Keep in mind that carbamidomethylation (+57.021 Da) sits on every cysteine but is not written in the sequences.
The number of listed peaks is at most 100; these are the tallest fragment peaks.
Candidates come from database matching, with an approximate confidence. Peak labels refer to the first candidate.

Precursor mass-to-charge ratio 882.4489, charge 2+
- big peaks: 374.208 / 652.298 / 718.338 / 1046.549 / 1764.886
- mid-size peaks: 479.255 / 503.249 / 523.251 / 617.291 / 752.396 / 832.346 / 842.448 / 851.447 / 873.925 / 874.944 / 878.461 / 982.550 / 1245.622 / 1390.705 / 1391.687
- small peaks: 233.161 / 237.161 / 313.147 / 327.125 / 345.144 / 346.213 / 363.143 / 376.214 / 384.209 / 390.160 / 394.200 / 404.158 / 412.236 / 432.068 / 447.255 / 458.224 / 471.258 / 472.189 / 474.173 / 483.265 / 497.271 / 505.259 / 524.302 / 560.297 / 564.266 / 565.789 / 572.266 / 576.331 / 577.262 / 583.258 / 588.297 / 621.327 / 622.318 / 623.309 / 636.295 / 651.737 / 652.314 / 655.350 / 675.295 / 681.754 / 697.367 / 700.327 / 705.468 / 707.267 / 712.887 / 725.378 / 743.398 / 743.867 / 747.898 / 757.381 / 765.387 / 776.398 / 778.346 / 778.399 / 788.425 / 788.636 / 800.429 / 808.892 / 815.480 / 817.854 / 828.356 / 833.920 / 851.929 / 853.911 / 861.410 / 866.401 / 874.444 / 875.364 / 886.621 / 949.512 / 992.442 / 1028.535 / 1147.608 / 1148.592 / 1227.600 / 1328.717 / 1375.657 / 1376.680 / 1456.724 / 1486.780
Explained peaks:
- NTP internal, 313.15
- a3, 346.21
- b3, 374.21
- y3, 376.21
- LENT internal, 458.22
- b4, 503.25
- y4, 523.25
- PALIE internal, 524.30
- y10-NH3++, 565.79
- y5-CH4SO, 588.30
- b5, 617.29
- y11-H2O++, 622.32
- y5, 652.30
- b6-H2O, 700.33
- b6, 718.34
- y13-H2O++, 743.40
- y13-NH3++, 743.87
- y13++, 752.40
- y6, 765.39
- y14-NH3++, 800.43
- precursor-NH3++, 873.93
- y7, 878.46
- y8, 949.51
- y9-CH4SO, 982.55
- y9-H2O, 1028.54
- y9, 1046.55
- y10, 1147.61
- y12, 1390.71
Match: M[+15.9949]LLENTPALIEM[+15.9949]QTK
Chance of being right: 99%
Runners-up: none close
Calculated monoisotopic mass: 1762.8845 Da
Mass error: -0.7 ppm
Share of listed intensity explained: 48%
Bond coverage: 11 of 14
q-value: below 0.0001
Measured neutral mass: 1762.883 Da
Residues the ladder does not order: M1-L2, Q13-K15

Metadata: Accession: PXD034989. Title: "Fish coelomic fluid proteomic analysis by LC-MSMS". Proteolysis: trypsin. Spectra from timsTOF Pro.